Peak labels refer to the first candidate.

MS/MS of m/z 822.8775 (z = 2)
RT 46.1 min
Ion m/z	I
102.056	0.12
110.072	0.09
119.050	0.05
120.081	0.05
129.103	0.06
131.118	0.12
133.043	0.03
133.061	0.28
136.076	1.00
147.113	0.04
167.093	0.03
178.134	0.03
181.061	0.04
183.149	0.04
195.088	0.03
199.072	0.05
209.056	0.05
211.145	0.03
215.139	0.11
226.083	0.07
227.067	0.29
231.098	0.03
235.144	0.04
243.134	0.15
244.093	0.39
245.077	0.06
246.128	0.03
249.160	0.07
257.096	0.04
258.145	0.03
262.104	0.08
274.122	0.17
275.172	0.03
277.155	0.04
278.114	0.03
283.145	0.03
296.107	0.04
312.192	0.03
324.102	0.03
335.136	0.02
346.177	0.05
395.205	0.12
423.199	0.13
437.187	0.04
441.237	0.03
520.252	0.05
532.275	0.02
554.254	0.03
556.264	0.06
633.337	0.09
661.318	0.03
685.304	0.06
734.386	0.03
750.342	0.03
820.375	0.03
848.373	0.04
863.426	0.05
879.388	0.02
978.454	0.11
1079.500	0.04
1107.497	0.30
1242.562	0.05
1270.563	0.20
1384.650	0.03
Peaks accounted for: y1 +N (133.061) | y2 +E (262.104) | b4 (423.199) | b5 +P (520.252) | b6 +I (633.337) | b7 +T (734.386) | b8 +E (863.426) | b9 +D (978.454) | b10 +E (1107.497) | b10(2+) (554.254) | b11 +Y (1270.563) | y2-H2O (244.093) | y2-NH3 (245.077) | a3 (258.145) | a4 (395.205) | a10 (1079.500) | a11 (1242.562) | internal-GH-CO (167.093) | internal-PI-CO (183.149) | internal-GH (195.088) | internal-PI (211.145) | internal-IT (215.139) | internal-TE (231.098) | internal-LE (243.134) | internal-YL-CO (249.160) | internal-YL (277.155) | internal-PIT (312.192) | internal-PITE (441.237) | internal-PITED (556.264) | internal-PITEDE (685.304) | immonium E (102.056) | immonium H (110.072) | immonium Y (136.076)
Candidate sequences:
* LDGHPITEDEYLEN: confident
Formula: C71H105N17O28 | Bond coverage: 10 of 13 | Specificity: one end was not made by the enzyme

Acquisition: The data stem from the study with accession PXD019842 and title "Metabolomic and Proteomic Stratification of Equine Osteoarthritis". The sample derives from Equus caballus. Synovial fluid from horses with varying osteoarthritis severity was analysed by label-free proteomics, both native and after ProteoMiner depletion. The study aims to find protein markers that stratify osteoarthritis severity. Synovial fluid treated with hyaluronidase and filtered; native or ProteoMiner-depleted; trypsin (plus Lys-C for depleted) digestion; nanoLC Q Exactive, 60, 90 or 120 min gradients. Sample details: material: synovial fluid; extract: ProteoMiner depleted. Digestion was done with trypsin. Spectra from Q Exactive.